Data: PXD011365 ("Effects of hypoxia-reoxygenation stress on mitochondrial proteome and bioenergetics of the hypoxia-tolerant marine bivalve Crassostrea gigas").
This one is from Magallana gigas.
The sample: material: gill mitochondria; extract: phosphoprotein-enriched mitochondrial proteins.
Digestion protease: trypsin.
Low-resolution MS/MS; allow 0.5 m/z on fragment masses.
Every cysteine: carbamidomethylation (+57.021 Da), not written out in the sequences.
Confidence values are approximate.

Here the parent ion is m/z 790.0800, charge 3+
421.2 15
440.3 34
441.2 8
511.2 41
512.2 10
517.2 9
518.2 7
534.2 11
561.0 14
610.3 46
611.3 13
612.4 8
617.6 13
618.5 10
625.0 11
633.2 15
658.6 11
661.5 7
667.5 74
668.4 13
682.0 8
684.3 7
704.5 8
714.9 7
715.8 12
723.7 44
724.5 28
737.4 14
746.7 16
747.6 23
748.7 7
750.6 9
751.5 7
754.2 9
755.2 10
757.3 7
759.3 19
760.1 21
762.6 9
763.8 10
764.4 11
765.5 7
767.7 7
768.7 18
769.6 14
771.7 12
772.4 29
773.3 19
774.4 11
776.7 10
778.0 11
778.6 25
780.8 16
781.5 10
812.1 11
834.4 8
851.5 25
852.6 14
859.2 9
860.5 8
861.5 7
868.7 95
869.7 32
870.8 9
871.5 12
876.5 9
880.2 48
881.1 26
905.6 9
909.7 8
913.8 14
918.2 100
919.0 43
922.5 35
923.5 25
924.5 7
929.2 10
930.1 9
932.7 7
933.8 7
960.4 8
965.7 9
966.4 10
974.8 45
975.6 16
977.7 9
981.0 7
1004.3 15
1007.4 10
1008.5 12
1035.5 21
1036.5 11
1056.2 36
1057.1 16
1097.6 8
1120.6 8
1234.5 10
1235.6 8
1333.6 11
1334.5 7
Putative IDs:
* CPYLVNEMINVIAQLVAGAHR: near certain, 99%
Modifications: only the fixed ones | Chemical formula: C104H170N30O29S2 | Theoretical neutral mass: 2367.2191 Da | Intensity explained: 48% | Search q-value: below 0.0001 | Neutral mass: 2367.218 Da | Residues whose order the peaks leave open: C1-P2, N6-M8, Q14-L15, G18-H20
Assignments: 918.2 -> y17++, 868.7 -> y16++, 667.5 -> b11++, 880.2 -> b15++, 610.3 -> y6, 974.8 -> y18++, 723.7 -> b12++ or y7, 511.2 -> y5, 1056.2 -> y19++, 922.5 -> y9, 440.3 -> y4, 851.5 -> y8, 923.5 -> y9 M+1, 759.3 -> b13++, 421.2 -> b3, 852.6 -> y8 M+1, 611.3 -> y6 M+1, 625.0 -> y12++, 1333.6 -> b11, 534.2 -> b4, 1234.5 -> b10, 1007.4 -> b8, 512.2 -> y5 M+1, 1097.6 -> b20++, 1120.6 -> b9, 1235.6 -> b10 M+1, 441.2 -> y4 M+1, 1334.5 -> b11 M+1, 714.9 -> b12-H2O++